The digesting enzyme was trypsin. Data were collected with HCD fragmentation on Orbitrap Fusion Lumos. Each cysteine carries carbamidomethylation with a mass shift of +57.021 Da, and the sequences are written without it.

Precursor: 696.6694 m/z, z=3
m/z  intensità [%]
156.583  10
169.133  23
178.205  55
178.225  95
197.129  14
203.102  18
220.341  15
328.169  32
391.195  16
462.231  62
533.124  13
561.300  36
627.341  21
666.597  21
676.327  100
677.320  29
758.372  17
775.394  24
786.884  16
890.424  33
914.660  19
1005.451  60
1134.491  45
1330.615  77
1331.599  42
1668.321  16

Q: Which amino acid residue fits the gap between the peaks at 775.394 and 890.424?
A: A residue mass of 115.027, that of aspartate (D), matches the observed gap of 115.030.

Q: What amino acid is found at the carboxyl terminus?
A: Arginine [R].

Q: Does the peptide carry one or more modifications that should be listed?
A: Yes: a diglycine remnant of ubiquitin on K6.

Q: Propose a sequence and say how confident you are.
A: MPVSTK[+114.0429]PVEDDVDVASER (confident, 99%)

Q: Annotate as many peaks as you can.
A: 169.13: PV-CO internal, 197.13: PV internal, 328.17: b3, 391.20: y3, 462.23: y4, 561.30: y5, 676.33: y6, 775.39: y7, 786.88: y13^2+, 890.42: y8, 1005.45: y9, 1134.49: y10, 1330.62: y12

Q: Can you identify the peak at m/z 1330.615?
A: m/z 1330.615 corresponds to y12, i.e. the last 12 residues (PVEDDVDVASER), charge 1+.

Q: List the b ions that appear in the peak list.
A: b3.

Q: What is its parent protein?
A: ATP-binding cassette sub-family A member 2 (ABCA2, Q9BZC7), residues 2020 to 2037.